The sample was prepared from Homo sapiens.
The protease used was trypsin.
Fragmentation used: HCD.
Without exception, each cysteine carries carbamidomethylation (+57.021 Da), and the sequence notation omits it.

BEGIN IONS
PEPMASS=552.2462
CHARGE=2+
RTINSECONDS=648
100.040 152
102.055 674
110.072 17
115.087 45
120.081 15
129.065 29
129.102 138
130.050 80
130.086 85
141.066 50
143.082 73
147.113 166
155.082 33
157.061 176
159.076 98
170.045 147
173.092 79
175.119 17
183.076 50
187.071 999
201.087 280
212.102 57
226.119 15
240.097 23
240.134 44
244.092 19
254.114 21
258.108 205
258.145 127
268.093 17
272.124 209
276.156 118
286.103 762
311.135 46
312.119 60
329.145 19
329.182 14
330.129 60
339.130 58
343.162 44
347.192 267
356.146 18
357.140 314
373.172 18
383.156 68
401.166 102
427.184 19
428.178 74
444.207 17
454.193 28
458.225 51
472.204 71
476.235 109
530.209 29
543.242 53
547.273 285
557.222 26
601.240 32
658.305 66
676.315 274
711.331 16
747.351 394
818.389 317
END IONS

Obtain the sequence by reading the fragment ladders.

Given a precursor m/z of 552.2462 and a charge of 2+, the neutral mass equals 1102.478 Da.

y ladder, read from the C-terminal end, beginning with water plus a proton (19.018):
y1 147.113: +128.095 = K
y2 276.156: +129.043 = E
y3 347.192: +71.036 = A
y4 476.235: +129.043 = E
y5 547.273: +71.038 = A
y6 676.315: +129.042 = E
y7 747.351: +71.036 = A
y8 818.389: +71.038 = A
Spacing between the final y ion and MH+: 285.10 = a gap, left open

In the b series, reading runs from the N-terminus and begins at a proton (1.007):
b1 100.040: +99.033 = G with the terminal +42.01
b2 157.061: +57.021 = G
b3 286.103: +129.042 = E
b4 357.140: +71.037 = A
b5 428.178: +71.038 = A
b6 557.222: +129.044 = E

Record: peptide (ac)-GGEAAEAEAEK, matched; mass 1102.478 Da, calculated.

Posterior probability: 99%
Labelled peaks:
- 147.113: y1
- 276.156: y2
- 347.192: y3
- 476.235: y4
- 547.273: y5
- 676.315: y6
- 747.351: y7
- 818.389: y8
- 100.040: b1
- 157.061: b2
- 286.103: b3
- 357.140: b4
- 428.178: b5
- 557.222: b6
- 129.102: y1-18
- 130.086: y1-17
- 258.145: y2-18
- 329.182: y3-18
- 458.225: y4-18
- 658.305: y6-18
- 268.093: b3-18
- 339.130: b4-18
- 129.065: a2
- 258.108: a3
- 329.145: a4
- 543.242: p-18^2
- 115.087: AA-28 internal
- 143.082: AA internal
- 159.076: GE-28 internal
- 173.092: EA-28 internal
- 183.076: EA-18 internal
- 187.071: GE internal
- 201.087: EA internal
- 254.114: EAA-18 internal
- 272.124: EAA internal
- 312.119: EAE-18 internal
- 330.129: EAE internal
- 343.162: AAEA internal
- 401.166: EAAE internal
- 102.055: Imm-E